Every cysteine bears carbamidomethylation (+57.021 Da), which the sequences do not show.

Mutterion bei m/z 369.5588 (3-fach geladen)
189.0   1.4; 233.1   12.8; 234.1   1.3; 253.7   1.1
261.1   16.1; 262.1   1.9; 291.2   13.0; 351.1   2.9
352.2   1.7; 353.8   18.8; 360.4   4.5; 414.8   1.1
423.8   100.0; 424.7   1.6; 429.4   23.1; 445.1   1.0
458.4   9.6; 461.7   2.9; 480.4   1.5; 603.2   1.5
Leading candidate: IFPDKFVLK
Est. probability: 0.95
Mods: none
Formula: C56H87N11O12
Matched intensity: 59%
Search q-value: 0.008
Matched peaks: 233.1 -> a2; 261.1 -> b2; 423.8 -> y7++

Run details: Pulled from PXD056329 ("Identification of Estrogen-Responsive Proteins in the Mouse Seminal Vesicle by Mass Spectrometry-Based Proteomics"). This sample is of Mus musculus origin. The sample: strain: CD-1; material: seminal vesicle; health: orchidectomized; treatment: vehicle (corn oil); time: 5 days daily injection, 24 h after last dose. Digestion: trypsin. These spectra were measured on LTQ Orbitrap Velos. MS2 resolution: low (0.5 m/z tolerance).